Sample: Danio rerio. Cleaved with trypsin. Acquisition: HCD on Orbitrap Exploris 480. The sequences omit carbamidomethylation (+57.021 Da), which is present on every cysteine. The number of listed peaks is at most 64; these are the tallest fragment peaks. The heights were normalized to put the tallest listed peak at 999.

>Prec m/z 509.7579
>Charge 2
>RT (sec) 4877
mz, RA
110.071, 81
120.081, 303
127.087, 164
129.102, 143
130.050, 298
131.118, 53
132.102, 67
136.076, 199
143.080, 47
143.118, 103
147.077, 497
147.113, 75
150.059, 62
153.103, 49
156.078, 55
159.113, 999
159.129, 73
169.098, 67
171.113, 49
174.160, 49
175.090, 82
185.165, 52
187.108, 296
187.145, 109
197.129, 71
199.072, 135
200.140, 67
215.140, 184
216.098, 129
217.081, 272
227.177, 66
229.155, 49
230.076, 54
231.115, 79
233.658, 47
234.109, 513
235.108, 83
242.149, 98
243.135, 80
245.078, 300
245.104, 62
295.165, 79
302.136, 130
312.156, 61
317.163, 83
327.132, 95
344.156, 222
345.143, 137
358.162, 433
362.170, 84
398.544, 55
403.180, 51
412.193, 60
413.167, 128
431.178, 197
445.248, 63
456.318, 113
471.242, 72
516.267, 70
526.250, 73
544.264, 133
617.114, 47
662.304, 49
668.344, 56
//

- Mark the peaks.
  130.050 y1-NH3; 147.077 y1; 159.113 a2; 169.098 b2-H2O; 187.108 b2; 215.140 int EL-CO; 216.098 y2-H2O; 217.081 y2-NH3; 227.177 int LL; 234.109 y2; 242.149 int LQ; 243.135 int EL; 245.078 int DE; 302.136 b3; 344.156 y3-H2O; 345.143 y3-NH3; 358.162 int DEL; 362.170 y3; 413.167 b4-H2O; 431.178 b4; 516.267 a5; 526.250 b5-H2O; 544.264 b5

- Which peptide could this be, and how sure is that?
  {"SVDELLQSQ": "99%"}

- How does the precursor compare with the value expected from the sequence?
  The m/z should be 509.7562 in theory, so the error is +3.3 ppm.

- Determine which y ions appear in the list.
  y1, y2 and y3.